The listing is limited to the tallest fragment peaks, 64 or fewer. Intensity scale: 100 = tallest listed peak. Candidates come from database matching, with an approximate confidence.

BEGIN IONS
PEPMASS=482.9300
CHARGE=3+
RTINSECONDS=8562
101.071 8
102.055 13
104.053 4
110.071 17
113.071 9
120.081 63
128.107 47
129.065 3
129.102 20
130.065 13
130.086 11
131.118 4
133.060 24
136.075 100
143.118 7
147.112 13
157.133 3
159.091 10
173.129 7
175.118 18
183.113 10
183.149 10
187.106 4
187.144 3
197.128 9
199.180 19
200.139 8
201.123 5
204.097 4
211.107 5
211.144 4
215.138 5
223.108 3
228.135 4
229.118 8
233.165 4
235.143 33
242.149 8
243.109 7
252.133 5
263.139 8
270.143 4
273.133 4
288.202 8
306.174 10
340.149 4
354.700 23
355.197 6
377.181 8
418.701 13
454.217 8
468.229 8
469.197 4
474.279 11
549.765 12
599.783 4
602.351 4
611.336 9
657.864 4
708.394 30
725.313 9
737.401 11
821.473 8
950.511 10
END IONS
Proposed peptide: (+42.01)-LNQVELPHWLR
Certainty: 90%
Also possible: -
Modifications: acetylation on the N-terminus; Formula: C67H103N19O17; Share of listed intensity explained: 31%; Measured neutral mass: 1445.768 Da
Assignments:
a1 128.107
y5 708.394
y5++ 354.700
y1 175.118
imm(H) 110.071
imm(E) 102.055
y3 474.279
imm(W) 159.091
y4++ 306.174
y7 950.511
y4 611.336
imm(Q) 101.071
y6 821.473
y2 288.202
a2 242.149
b2-H2O 252.133
b2 270.143

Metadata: Source species: Homo sapiens. Sample conditions: material: cultured cells; medium: RPMI 1640 with 10% fetal calf serum. The digest was prepared with trypsin. Note that fragmentation was by HCD.